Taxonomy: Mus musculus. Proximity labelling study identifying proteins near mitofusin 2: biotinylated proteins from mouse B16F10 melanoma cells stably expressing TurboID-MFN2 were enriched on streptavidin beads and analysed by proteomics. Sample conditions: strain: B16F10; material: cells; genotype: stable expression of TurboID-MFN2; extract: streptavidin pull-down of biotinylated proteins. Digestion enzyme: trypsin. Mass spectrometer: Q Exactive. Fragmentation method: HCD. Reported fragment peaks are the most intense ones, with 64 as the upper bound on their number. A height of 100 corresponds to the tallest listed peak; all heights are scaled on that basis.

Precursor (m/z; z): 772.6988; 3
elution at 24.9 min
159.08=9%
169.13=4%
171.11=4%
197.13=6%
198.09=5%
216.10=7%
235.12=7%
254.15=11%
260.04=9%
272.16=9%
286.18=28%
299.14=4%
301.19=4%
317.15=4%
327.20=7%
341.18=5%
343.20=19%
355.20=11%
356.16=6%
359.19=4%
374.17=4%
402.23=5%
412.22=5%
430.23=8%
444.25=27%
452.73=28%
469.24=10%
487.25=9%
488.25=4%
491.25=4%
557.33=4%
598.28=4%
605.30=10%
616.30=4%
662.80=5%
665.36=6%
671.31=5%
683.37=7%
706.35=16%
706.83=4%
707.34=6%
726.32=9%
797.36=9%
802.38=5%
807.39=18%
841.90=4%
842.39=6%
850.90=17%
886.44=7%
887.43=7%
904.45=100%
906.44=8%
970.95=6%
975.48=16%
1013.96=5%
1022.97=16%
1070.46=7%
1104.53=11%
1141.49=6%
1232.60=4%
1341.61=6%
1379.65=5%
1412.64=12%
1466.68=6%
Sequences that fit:
  TGLSQEPHSFQEAPTTNTQSR (very strong, 99%)
Modifications: none; Calculated monoisotopic mass: 2315.0778 Da; Share of listed intensity explained: 70%; Cleavages seen: 16 of 20; Protein: Chromodomain-helicase-DNA-binding protein 6 (Chd6, A3KFM7); Residues: 1715-1735; Observed mass: 2315.075 Da
Ion assignments: 159.08 [b2] | 171.11 [internal GL] | 198.09 [internal SQ-H2O] | 216.10 [internal SQ] | 235.12 [internal PH] | 254.15 [b3-H2O] | 272.16 [b3] | 299.14 [internal TTN-H2O] | 317.15 [internal TTN] | 341.18 [b4-H2O] | 359.19 [b4] | 452.73 [y8²⁺] | 469.24 [b5-H2O] | 487.25 [b5] | 488.25 [y9²⁺] | 491.25 [y4] | 598.28 [b6-H2O] | 605.30 [y5] | 616.30 [b6] | 662.80 [b12-NH3²⁺] | 671.31 [b12²⁺] | 706.35 [y6] | 706.83 [b13²⁺] | 726.32 [internal PHSFQE] | 797.36 [b15-NH3²⁺] | 802.38 [y14²⁺] | 807.39 [y7] | 841.90 [y15-H2O²⁺] | 842.39 [y15-NH3²⁺] | 850.90 [y15²⁺] | 886.44 [y8-H2O] | 887.43 [y8-NH3] | 904.45 [y8] | 970.95 [y17-NH3²⁺] | 975.48 [y9] | 1013.96 [y18-H2O²⁺] | 1022.97 [y18²⁺] | 1104.53 [y10] | 1232.60 [y11] | 1341.61 [b12] | 1379.65 [y12] | 1412.64 [b13] | 1466.68 [y13]